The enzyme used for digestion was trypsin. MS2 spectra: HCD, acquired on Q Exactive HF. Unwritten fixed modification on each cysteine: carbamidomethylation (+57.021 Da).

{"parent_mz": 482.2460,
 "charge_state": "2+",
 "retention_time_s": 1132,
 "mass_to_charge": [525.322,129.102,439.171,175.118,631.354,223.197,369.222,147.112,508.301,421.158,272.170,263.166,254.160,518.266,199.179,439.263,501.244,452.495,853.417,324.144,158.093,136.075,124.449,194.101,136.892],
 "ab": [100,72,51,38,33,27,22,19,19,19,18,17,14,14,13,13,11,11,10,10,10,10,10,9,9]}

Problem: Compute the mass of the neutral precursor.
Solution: With 1.00728 as the proton mass, (m/z − 1.00728) × 2 = 962.477 Da.

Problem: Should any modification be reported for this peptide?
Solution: No modification to report.

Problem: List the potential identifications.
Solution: HWDPRPR
Conf.: 0.95
Other contenders: -

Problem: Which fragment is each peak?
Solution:
158.093: y1-NH3
175.118: y1
254.160: y2-H2O
263.166: y4++
272.170: y2
324.144: b2
421.158: b3-H2O
439.171: b3
508.301: y4-NH3
525.322: y4

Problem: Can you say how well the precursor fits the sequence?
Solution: Theory gives m/z 482.2490; the error is then -6.3 ppm.